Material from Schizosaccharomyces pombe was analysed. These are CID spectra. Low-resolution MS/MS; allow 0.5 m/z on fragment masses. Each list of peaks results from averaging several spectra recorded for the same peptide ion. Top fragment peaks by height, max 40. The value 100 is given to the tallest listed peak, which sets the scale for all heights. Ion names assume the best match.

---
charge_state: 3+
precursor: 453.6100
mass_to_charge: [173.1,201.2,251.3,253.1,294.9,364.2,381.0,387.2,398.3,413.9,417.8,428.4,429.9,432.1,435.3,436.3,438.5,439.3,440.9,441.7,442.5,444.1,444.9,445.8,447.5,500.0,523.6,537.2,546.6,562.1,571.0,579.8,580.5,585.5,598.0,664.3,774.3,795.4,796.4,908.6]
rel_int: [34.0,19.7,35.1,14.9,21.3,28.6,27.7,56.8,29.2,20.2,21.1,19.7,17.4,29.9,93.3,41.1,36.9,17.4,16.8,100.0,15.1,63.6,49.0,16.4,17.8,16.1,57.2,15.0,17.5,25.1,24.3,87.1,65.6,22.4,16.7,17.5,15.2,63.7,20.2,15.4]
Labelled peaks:
585.5	y5
795.4	y7
398.3	y7++
908.6	y8
523.6	y9++
579.8	y10++
387.2	y10+++
201.2	b2
774.3	b7
500.0	b9++
571.0	y10-H2O++
598.0	b11-H2O++
173.1	a2
796.4	y7 iso1
Best candidate: SLIHIPIHSITK
Match probability: 0.99
PTMs: none
Formula: C63H107N17O16
Calculated monoisotopic mass: 1357.8082 Da
Protein match: Probable nucleolar pre-ribosomal-associated protein 2 (urb2, Q09804)
Protein positions: 754-765
Residues whose order the peaks leave open: S1-L2, P6-I7, H8-S9, I10-K12